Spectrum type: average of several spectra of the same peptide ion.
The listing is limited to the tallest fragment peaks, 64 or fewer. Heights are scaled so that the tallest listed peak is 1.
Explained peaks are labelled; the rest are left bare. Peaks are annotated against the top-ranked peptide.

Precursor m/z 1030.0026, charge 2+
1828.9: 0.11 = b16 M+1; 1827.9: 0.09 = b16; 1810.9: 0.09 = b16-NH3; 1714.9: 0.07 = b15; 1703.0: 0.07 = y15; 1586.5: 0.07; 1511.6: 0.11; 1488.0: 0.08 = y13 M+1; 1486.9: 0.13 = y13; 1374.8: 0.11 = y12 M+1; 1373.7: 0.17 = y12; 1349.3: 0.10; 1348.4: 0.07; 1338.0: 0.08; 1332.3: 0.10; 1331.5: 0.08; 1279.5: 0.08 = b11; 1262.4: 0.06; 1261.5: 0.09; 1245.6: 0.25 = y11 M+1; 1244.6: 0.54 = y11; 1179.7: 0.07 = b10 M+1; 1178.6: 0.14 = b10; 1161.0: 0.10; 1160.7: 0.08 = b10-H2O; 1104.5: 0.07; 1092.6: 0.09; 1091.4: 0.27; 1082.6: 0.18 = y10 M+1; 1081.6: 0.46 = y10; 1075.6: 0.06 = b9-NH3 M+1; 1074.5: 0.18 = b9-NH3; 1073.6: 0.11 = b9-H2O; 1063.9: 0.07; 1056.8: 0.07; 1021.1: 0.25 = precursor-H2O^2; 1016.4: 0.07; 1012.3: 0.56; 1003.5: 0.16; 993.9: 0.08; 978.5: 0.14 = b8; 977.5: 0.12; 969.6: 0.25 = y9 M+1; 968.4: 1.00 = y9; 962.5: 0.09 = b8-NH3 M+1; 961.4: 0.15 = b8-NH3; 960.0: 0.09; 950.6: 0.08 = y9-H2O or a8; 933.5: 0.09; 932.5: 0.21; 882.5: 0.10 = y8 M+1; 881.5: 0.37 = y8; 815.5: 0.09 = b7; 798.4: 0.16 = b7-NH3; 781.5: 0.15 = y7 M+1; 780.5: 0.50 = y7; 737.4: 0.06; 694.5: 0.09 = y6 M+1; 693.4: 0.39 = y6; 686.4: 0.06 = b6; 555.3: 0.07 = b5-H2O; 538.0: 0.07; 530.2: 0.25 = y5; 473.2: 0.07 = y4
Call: QLDSELEYLSTSYGQLGR
Conf.: confident, 99%
Modified residues: none
Molecular formula: C89H139N23O33
Explained intensity: 71%
Backbone bonds with an ion: 13 of 17
Residues the ladder does not order: Q1-D3, S4-E5, G17-R18

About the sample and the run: The sample was prepared from Schizosaccharomyces pombe. Dissociation method: CID. MS2 resolution: low (0.5 m/z tolerance).